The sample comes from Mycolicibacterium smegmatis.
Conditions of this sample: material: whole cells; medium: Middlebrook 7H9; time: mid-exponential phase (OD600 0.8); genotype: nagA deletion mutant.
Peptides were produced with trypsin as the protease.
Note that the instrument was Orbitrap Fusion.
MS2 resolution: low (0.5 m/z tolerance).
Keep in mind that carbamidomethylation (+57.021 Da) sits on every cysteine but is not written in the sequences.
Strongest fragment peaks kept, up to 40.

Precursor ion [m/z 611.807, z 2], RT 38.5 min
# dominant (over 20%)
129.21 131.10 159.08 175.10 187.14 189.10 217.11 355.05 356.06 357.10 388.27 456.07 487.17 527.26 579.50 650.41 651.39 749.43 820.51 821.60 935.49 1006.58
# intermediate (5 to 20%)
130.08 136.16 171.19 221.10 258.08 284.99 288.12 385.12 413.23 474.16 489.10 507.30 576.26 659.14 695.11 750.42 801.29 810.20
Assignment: SEADAVYVGGVR, probability 0.99
Modifications: none | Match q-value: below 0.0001 | Measured neutral mass: 1221.599 Da
Fragment matches: Imm-Y 136.16 | y1 175.10 | a2 189.10 | b2 217.11 | b3 288.12 | b4-H2O 385.12 | y4 388.27 | b5-H2O 456.07 | b5 474.16 | y5 487.17 | y6 650.41 | y6 isotope 651.39 | y7 749.43 | y7 isotope 750.42 | y8 820.51 | y8 isotope 821.60 | y9 935.49 | y10 1006.58